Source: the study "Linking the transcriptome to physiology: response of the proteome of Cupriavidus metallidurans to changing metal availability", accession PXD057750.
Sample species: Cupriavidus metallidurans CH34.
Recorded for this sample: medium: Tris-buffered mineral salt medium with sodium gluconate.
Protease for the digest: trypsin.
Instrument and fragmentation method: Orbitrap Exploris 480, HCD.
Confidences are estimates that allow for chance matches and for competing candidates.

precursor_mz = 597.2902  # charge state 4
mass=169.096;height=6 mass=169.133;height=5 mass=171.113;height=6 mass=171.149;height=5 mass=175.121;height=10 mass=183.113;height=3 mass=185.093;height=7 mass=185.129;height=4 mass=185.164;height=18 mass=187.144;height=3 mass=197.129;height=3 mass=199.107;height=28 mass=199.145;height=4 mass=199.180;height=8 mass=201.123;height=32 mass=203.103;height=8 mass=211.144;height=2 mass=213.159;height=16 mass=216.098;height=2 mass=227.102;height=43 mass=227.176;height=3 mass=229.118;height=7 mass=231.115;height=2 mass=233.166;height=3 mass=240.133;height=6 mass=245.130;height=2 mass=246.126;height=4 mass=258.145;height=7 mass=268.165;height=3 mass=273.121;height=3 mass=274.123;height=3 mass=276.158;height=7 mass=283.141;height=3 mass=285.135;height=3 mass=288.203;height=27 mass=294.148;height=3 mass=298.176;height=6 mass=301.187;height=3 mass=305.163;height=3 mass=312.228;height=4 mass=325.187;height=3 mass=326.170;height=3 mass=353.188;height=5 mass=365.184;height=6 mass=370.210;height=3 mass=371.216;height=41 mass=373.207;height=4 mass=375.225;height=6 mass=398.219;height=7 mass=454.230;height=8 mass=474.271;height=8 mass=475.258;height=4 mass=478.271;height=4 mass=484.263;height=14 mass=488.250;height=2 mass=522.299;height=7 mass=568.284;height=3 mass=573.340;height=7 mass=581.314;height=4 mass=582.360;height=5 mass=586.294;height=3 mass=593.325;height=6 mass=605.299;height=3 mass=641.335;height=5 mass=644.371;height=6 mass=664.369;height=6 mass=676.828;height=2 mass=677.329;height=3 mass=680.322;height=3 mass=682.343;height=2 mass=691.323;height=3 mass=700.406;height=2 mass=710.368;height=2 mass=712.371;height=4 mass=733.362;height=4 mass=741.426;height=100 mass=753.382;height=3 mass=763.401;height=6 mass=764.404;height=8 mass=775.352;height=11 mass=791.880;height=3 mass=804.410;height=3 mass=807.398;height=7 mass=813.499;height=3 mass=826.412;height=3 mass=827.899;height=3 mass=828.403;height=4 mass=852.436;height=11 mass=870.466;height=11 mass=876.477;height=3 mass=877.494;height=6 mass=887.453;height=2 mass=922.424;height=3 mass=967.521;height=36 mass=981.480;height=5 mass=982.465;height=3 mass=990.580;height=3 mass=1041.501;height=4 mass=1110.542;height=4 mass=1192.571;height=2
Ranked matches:
1. LFHSTFATEDQKEGMAAFVEK (prob. 0.90)
Modifications: none | Chemical formula: C107H160N26O34S | Calculated mass: 2385.1311 Da | Matched intensity: 11% | Backbone bonds with an ion: 12 of 20 | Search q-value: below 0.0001 | From protein: enoyl-CoA hydratase (paaF, Q1LIJ2) | Residues: 230-250 | Measured neutral mass: 2385.132 Da | Order taken from the database: L1-H3, S4-T5, T8-E9, D10-K12, G14-M15, E20-K21
Assigned peaks: y2 276.158 | y3 375.225 | y4 522.299 | y5 593.325 | y6 664.369 | y8 852.436 | y9 981.480 | y12^2 676.828 | y14^2 791.880 | b3 398.219 | b5 586.294 | b6 733.362 | b7 804.410 | y2-18 258.145 | b5-18 568.284 | b8-18 887.453 | a2 233.166 | y12^2 13C 677.329